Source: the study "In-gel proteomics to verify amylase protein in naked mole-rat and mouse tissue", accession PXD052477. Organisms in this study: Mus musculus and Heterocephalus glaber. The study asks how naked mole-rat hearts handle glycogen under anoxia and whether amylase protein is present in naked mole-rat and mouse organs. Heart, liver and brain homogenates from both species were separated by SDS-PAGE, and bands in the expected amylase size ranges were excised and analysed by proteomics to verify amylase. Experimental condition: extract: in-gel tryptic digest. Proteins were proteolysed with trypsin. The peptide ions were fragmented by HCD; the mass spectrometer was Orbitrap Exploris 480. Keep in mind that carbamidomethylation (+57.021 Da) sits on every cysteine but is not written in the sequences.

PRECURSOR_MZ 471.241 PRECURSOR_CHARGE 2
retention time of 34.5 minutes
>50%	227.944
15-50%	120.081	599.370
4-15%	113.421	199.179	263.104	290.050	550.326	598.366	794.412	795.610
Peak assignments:
immonium F 120.08
b2 263.10
y4 550.33
y6 794.41
Proposed sequence: FDEVLYR
Probability: 0.95
Modified residues: none | Molecular formula: C44H64N10O13 | Calculated monoisotopic mass: 940.4654 Da | Cleavages seen: 3 of 6 | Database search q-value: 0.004 | Order not fixed by the main ion series: V4-R7